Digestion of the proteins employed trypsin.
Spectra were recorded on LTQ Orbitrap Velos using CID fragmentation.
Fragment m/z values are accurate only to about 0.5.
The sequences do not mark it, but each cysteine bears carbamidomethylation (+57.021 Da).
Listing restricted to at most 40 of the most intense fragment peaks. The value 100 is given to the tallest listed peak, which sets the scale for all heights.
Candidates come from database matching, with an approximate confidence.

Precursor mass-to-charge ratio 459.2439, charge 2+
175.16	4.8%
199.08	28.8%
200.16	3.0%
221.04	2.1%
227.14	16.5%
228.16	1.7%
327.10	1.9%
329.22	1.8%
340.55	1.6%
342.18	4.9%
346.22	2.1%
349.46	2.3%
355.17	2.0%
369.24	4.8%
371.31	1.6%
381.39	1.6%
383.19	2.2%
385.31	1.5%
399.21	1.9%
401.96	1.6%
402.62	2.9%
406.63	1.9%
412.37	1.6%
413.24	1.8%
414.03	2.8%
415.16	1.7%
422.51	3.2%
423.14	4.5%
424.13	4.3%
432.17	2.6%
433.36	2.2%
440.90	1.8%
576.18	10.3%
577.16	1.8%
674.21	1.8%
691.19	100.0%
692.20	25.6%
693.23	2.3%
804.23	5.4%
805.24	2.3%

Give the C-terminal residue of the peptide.
Arginine, symbol R.

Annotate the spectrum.
175.16 → y1 +R
576.18 → y4 +QCL
691.19 → y5 +D
346.22 → y5++
804.23 → y6 +I
402.62 → y6++
227.14 → b2 +II
342.18 → b3 +D
199.08 → a2
577.16 → y4 isotope
692.20 → y5 isotope
805.24 → y6 isotope

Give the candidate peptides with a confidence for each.
IIDQCLR - strong, 95%

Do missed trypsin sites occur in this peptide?
No missed sites.

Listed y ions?
y1, y4, y5 and y6.

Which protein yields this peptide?
NADH-quinone oxidoreductase subunit C/D (nuoC, Q88FH5), residues 473 to 479.

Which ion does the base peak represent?
m/z 691.19 is due to y5, that is, the last 5 residues (DQCLR), charge 1+.